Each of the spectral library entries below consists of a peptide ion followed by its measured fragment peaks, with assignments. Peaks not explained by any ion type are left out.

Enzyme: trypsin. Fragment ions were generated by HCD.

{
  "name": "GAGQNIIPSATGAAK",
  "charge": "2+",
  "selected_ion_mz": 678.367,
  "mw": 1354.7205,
  "mass": [101.071, 129.066, 129.102, 147.113, 186.087, 200.138, 218.152, 228.134, 243.109, 256.130, 257.124, 289.186, 296.134, 300.130, 314.144, 341.219, 346.207, 356.190, 411.163, 413.215, 428.188, 447.258, 485.235, 513.277, 518.292, 523.261, 524.244, 541.275, 605.320, 636.353, 637.330, 654.357, 684.364, 702.376, 797.450, 815.462, 928.547, 1042.585],
  "abundance": [5, 11, 4, 4, 19, 4, 3, 5, 4, 2, 2, 3, 3, 7, 5, 2, 6, 2, 14, 5, 5, 9, 6, 3, 4, 3, 14, 8, 3, 2, 4, 4, 3, 100, 3, 49, 14, 15],
  "annotation": ["a2", "b2", "y1-H2O", "y1", "b3", "y2-H2O", "y2", "internal-NI", "internal-QN", "internal-PSA", "internal-AGQ", "y3", "b4-H2O", "internal-GQN", "b4", "internal-NII", "y4", "internal-QNI", "b5-NH3", "internal-GQNI", "b5", "y5", "internal-PSATGA", "y11-NH3^2", "y6", "b6-H2O", "b6-NH3", "b6", "y7", "b7-H2O", "b7-NH3", "b7", "y8-H2O", "y8", "y9-H2O", "y9", "y10", "y11"]
}
Certainty: 0.99

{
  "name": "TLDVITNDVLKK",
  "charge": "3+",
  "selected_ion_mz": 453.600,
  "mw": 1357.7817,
  "mass": [129.102, 130.086, 147.113, 187.144, 197.128, 215.138, 257.196, 275.206, 312.155, 328.187, 330.165, 388.290, 429.234, 430.192, 465.784, 487.362, 602.388, 716.435, 817.478, 930.563],
  "abundance": [61, 15, 19, 100, 10, 19, 4, 9, 3, 5, 10, 9, 5, 4, 7, 4, 3, 9, 28, 15],
  "annotation": ["y1-H2O", "y1-NH3", "y1", "a2", "b2-H2O", "b2", "y2-H2O", "y2", "b3-H2O", "internal-LDV", "b3", "y3", "b4", "internal-TNDV", "y8^2", "y4", "y5", "y6", "y7", "y8"]
}
Certainty: 0.99

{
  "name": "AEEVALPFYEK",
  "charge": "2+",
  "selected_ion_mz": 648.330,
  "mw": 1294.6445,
  "mass": [102.055, 120.081, 129.102, 130.086, 136.076, 143.117, 147.112, 157.133, 171.113, 173.092, 183.149, 185.128, 201.087, 211.108, 211.144, 217.133, 229.118, 231.096, 241.083, 245.128, 258.144, 259.092, 276.155, 282.145, 293.114, 300.155, 302.135, 311.137, 312.119, 330.129, 340.149, 358.160, 408.192, 411.186, 429.197, 439.218, 472.240, 500.236, 537.233, 586.287, 665.328, 683.339, 796.425, 867.459, 966.522, 1095.574],
  "abundance": [20, 7, 11, 5, 4, 3, 8, 4, 4, 66, 2, 3, 89, 3, 3, 7, 6, 2, 3, 14, 5, 7, 5, 5, 3, 5, 2, 2, 2, 46, 6, 4, 13, 5, 6, 20, 3, 4, 13, 6, 4, 100, 22, 39, 19, 10],
  "annotation": ["immonium E", "immonium F", "y1-H2O", "y1-NH3", "immonium Y", "internal-VA-CO", "y1", "internal-AL-CO", "internal-VA", "a2", "internal-LP-CO", "internal-AL", "b2", "internal-EV-H2O", "internal-LP", "internal-PF-CO", "internal-EV", "internal-EE-CO", "internal-EE-H2O", "internal-PF", "y2-H2O", "internal-EE", "y2", "internal-EVA-H2O", "internal-YE", "internal-EVA", "a3", "internal-FY", "b3-H2O", "b3", "internal-EEV-H2O", "internal-EEV", "internal-PFY", "b4-H2O", "b4", "y3", "a5", "b5", "internal-PFYE", "y4", "y5-H2O", "y5", "y6", "y7", "y8", "y9"]
}
Certainty: 0.99